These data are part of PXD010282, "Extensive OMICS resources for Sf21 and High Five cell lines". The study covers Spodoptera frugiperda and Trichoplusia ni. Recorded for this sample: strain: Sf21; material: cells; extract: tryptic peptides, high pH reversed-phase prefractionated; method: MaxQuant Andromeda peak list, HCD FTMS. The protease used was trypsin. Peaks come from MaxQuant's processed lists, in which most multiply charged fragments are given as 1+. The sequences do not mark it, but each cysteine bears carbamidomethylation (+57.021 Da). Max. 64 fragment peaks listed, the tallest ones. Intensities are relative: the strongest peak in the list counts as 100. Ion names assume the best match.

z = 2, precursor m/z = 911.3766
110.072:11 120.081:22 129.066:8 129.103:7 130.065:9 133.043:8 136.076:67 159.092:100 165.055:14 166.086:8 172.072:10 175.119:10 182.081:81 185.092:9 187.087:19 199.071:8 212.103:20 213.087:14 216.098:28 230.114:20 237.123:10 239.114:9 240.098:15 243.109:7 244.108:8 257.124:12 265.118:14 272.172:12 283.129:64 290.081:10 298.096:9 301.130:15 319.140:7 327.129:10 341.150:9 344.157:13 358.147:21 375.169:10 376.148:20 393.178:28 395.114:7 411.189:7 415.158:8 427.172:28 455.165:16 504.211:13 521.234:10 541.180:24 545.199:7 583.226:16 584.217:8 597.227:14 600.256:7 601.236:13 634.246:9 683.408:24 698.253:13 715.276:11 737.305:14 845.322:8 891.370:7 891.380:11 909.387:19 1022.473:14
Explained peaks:
120.081	imm(F)
136.076	imm(Y)
159.092	imm(W)
172.072	internal-GN
182.081	y1
212.103	internal-QT-H2O
216.098	internal-SQ
230.114	internal-QT
243.109	internal-NQ
244.108	internal-GW
257.124	internal-QQ
265.118	y2-H2O
283.129	y2
301.130	b3
319.140	internal-FGN
344.157	internal-SQQ
358.147	b4
393.178	y3-H2O
411.189	y3
415.158	internal-GNQD
455.165	b5-NH3
521.234	y4-H2O
583.226	b6-NH3
600.256	b6
698.253	b7-NH3
715.276	b7
845.322	b8-NH3
Interpretation: GGWGNQDFGNYSQQTY (prob. 90%)
Modified residues: none; Chemical formula: C80H104N22O28; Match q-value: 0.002; Protein's organism: Spodoptera frugiperda; Precursor neutral mass: 1820.739 Da; Order not fixed by the main ion series: G1-W3, N5-Q6, F8-Q13